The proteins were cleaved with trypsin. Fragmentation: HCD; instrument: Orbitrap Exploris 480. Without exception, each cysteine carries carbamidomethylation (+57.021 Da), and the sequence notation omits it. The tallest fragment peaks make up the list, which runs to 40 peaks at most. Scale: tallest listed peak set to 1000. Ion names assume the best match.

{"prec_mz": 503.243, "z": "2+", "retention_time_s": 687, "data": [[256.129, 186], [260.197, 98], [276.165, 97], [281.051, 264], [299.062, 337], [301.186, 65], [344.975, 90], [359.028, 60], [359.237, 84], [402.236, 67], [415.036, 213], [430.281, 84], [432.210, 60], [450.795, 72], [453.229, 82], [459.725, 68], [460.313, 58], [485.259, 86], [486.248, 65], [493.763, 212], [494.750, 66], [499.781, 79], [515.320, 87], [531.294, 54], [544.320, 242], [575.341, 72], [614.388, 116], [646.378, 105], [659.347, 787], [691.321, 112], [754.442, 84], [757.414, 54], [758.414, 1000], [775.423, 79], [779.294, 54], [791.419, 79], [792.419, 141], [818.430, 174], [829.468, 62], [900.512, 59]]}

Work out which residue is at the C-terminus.
R, arginine.

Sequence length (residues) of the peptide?
Length: 9 residues.

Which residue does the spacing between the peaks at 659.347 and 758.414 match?
A difference of 99.067 is observed; it matches valine (V), residue mass 99.068.

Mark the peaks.
y3 +LAR 359.237
y4 +A 430.281
y5 +N 544.320
y6 +D 659.347
y7 +V 758.414
y8^2 +C 459.725

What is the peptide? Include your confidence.
SCVDNALAR
Reliability: very high

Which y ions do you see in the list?
y3, y4, y5, y6, y7 and y8.

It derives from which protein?
UDP-glucose 4-epimerase (galE, Q1D6M2), residues 272 to 280.

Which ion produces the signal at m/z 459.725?
m/z 459.725, ion y8^2, the last 8 residues (CVDNALAR), charge 2+.